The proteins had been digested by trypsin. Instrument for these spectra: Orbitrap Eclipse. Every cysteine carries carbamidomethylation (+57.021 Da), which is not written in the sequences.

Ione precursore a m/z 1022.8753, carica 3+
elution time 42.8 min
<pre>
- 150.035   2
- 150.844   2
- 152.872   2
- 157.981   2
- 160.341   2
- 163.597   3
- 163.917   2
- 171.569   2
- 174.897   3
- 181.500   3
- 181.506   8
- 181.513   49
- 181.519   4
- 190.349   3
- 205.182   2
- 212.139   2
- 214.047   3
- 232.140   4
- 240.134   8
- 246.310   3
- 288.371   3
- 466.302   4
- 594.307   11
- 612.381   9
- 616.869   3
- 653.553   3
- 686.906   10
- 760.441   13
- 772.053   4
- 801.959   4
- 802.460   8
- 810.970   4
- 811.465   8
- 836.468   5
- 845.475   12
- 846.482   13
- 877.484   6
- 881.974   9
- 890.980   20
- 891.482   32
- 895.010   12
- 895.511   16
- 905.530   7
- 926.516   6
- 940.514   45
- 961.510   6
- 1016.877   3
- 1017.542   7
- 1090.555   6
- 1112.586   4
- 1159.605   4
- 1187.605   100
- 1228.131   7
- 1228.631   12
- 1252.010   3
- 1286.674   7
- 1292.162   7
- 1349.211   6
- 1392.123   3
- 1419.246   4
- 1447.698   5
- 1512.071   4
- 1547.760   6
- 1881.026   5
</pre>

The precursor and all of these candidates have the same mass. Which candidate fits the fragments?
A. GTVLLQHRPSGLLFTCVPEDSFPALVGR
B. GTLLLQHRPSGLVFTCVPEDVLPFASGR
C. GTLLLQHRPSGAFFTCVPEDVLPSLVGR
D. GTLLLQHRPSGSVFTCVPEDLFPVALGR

A

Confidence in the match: 99%
Marked peaks: 232.140 = y2 | 240.134 = b3-H2O | 466.302 = b5-H2O | 594.307 = y11++ | 686.906 = b13++ | 760.441 = b14++ | 801.959 = b15-H2O++ | 810.970 = b15++ | 846.482 = y8 | 881.974 = b16-H2O++ | 890.980 = b16++ | 891.482 = b16++ isotope | 905.530 = b8 | 940.514 = b17++ | 961.510 = y9 | 1016.877 = precursor-H2O+++ | 1090.555 = y10 | 1159.605 = y21++ | 1187.605 = y11 | 1228.131 = b22++ | 1228.631 = b22++ isotope | 1286.674 = y12 | 1292.162 = y23++ | 1547.760 = y14